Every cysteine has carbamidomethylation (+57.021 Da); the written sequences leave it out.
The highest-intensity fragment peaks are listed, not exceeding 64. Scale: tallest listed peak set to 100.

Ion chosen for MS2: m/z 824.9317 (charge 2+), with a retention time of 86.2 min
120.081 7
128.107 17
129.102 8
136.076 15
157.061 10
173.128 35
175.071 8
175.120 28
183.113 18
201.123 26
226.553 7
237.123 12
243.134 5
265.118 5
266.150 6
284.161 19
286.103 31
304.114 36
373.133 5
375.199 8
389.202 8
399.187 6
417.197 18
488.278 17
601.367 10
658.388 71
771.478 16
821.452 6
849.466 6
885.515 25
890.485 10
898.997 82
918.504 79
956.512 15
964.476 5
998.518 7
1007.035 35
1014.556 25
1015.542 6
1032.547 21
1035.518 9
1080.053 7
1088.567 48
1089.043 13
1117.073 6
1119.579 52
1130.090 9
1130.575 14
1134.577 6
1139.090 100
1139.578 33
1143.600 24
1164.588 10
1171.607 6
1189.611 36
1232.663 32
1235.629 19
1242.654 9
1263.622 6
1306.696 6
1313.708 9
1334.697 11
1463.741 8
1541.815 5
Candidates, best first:
1. SSEILSNPGFESLLR, firm
Chemical formula: C72H117N19O25; Error: +1.2 ppm; Share of listed intensity explained: 27%; Bond coverage: 8 of 14; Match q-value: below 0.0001; Specificity: one end was not made by the enzyme; Order not fixed by the main ion series: G9-L14
Assigned peaks: y_1 at 175.120, y_7 at 821.452, y_8 at 918.504, y_9 at 1032.547, y_10 at 1119.579, y_11 at 1232.663, b_2 at 175.071, b_3 at 304.114, b_4 at 417.197, b_2-H2O at 157.061, b_3-H2O at 286.103, b_4-H2O at 399.187, a_4 at 389.202, immonium F at 120.081

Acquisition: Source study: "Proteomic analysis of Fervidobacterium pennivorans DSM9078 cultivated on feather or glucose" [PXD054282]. Organism(s): Fervidobacterium pennivorans DSM 9078. Recorded for this sample: strain: DSM 9078; genome: CP003260. Digest: trypsin. Analysis was carried out on Orbitrap Exploris 480.